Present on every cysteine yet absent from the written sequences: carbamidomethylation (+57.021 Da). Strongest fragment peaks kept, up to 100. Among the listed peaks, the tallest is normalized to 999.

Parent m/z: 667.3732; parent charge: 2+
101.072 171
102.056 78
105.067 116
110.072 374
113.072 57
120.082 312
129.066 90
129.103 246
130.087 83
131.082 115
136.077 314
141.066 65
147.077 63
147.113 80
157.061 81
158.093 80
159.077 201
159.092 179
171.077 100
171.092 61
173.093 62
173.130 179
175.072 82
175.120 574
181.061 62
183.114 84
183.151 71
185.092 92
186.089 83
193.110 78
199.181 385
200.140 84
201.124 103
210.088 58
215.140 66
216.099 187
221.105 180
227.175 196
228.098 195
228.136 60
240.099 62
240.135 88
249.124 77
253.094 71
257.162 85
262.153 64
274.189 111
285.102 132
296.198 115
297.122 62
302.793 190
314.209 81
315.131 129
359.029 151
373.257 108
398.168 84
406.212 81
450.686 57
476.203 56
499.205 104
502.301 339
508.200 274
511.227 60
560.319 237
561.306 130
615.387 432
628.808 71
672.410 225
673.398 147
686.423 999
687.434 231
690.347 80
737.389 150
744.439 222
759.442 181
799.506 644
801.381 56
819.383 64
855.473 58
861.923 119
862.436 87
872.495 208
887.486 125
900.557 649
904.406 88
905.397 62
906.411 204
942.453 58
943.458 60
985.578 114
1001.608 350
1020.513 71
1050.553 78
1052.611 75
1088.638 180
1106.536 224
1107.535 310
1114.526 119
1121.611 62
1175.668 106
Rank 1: ASSSTTLAIEVVR
Match confidence: 99%
PTMs: none
Elemental formula: C56H100N16O21
Monoisotopic mass: 1332.7249 Da
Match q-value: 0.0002
Residues whose order the peaks leave open: A1-S2
Fragment annotation:
y1: 175.120
y2: 274.189
y3: 373.257
y4: 502.301
y5: 615.387
y6: 686.423
y7: 799.506
y8: 900.557
y9: 1001.608
y10: 1088.638
y11: 1175.668
b2: 159.077
y1-NH3: 158.093
y2-NH3: 257.162
b2-H2O: 141.066
b3-H2O: 228.098
b4-H2O: 315.131
a2: 131.082
immonium E: 102.056
Probably co-isolated: M(ox)HTTFEHDIQALGTQVR [z=3] - b2 285.102, y5 560.319, y6 673.398, y7 744.439, y8 872.495, y9 985.578

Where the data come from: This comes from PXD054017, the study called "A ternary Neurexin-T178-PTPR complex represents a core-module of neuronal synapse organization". Species in the dataset: Mus musculus and Rattus norvegicus. Digest: trypsin. Fragmentation method: HCD.